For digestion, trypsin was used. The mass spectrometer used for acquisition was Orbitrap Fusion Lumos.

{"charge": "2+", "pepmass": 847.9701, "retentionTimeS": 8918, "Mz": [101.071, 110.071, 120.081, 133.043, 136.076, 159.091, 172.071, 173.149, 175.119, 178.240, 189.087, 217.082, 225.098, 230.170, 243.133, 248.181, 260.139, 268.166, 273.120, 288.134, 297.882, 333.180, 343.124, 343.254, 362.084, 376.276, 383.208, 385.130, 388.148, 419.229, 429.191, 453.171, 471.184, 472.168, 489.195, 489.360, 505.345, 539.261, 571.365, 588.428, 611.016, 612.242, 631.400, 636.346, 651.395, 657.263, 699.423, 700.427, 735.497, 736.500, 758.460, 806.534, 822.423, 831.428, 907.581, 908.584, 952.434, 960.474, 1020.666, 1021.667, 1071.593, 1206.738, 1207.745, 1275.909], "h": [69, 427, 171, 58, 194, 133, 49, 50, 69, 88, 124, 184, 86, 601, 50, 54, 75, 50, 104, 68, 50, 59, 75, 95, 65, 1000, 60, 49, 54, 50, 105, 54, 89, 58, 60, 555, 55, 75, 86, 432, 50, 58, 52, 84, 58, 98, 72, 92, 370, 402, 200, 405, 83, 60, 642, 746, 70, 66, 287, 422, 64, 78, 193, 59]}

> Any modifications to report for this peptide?
Yes: a TMT 6/10/11-plex tag on K13.

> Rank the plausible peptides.
  SEGNTWLTAFVLK[TMT6plex], firm, 99%

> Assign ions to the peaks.
Imm-F	120.081
Imm-W	159.091
int. GN	172.071
a2	189.087
b2	217.082
whole tag	230.170
int. TW-CO	260.139
int. GNT	273.120
int. TW	288.134
y1	376.276
b4	388.148
int. TAFV	419.229
b5-H2O	471.184
b5-NH3	472.168
b5	489.195
y2	489.360
y3	588.428
b6-H2O	657.263
y4	735.497
y5	806.534
y6	907.581
y7	1020.666
y8	1206.738

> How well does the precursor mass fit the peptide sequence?
+0.8 ppm, based on a calculated m/z of 847.9694.

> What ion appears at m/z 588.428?
For m/z 588.428, the assignment is y3: the last 3 residues (VLK), charge 1+.

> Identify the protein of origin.
Alpha-2-macroglobulin (A2M, Q7SIH1, Bos taurus), residues 1072 to 1084 (other genes whose proteins hold it: 1).

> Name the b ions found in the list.
b2, b4 and b5.